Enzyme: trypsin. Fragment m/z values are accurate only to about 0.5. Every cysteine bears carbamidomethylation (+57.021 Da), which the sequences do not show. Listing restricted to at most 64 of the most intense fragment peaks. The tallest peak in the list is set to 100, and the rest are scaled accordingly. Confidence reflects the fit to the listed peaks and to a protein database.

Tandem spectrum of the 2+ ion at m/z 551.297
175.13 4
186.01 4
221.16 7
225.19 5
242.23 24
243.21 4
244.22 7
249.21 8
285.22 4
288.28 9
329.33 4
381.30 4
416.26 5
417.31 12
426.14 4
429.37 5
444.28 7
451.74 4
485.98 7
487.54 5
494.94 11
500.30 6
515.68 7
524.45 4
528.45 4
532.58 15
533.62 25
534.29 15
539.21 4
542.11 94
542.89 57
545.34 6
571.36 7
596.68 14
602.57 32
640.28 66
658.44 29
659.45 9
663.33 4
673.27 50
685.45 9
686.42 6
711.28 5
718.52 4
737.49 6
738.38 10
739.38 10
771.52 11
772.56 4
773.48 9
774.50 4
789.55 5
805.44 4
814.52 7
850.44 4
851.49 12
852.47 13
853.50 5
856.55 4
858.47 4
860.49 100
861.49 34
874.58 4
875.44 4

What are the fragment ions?
y7+ at 860.49; precursor-H2O++ at 542.11; y7+ isotope at 861.49; y5+ at 658.44; b2+ at 242.23; y3+ at 417.31; y8++ at 494.94; y6+ at 773.48; y5+ isotope at 659.45; b6+ at 685.45; y2+ at 288.28; b4+ at 444.28; b7+ at 814.52; y4+ at 545.34; b2-NH3+ at 225.19; a4+ at 416.26; b3+ at 329.33; y1+ at 175.13; y6+ isotope at 774.50

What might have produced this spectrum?
LQSDLQELR
Probability correct: 99%
Close rivals: none in contention

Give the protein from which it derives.
General vesicular transport factor p115 (A0A8W8IZE3), residues 790 to 798; the same sequence is also encoded elsewhere (other genes: 3).

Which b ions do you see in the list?
b2, b3, b4, b6 and b7.

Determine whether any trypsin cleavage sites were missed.
The peptide contains none.